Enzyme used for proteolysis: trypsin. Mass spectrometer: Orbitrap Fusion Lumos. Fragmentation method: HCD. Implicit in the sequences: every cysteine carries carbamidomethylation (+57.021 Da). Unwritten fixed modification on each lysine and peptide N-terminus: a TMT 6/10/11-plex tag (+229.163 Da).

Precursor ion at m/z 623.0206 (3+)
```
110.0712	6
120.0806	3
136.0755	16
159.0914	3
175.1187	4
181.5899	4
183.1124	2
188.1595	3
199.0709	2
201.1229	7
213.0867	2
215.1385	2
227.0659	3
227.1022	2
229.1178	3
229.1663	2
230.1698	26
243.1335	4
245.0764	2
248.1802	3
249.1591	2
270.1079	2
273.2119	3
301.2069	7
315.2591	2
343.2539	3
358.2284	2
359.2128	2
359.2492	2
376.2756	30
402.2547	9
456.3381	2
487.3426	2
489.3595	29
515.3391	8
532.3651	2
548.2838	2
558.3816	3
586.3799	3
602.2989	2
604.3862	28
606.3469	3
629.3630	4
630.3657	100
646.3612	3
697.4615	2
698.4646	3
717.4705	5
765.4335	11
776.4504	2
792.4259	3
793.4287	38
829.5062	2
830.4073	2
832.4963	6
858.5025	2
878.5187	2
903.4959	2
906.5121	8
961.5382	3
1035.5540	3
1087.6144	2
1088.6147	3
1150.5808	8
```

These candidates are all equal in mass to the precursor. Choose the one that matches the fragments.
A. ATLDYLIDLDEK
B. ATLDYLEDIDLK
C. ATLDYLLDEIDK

Answer: B
Number of matched b and y ions: 8 for A, 14 for B and 9 for C.

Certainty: confident
Fragment annotation: Imm-Y at 136.08, int. LD-CO at 201.12, int. TL at 215.14, int. ED-H2O at 227.07, int. LD at 229.12, tag ion at 230.17, int. LE at 243.13, int. ED at 245.08, a1 at 273.21, b1 at 301.21, y1-NH3 at 359.25, y1 at 376.28, b2 at 402.25, a3 at 487.34, y2 at 489.36, b3 at 515.34, y3-H2O at 586.38, y3 at 604.39, b4 at 630.37, y4 at 717.47, a5 at 765.43, b5 at 793.43, y5 at 832.50, a6 at 878.52, b6 at 906.51, y6 at 961.54, b7 at 1035.55, b8 at 1150.58
Further peaks fit a co-eluting peptide: LIIEMLER, charge 2, m/z 623.38; its peaks: y1 at 175.12, b2 at 456.34, y4 at 548.28, b4 at 698.46, b5 at 829.51, y7 at 903.50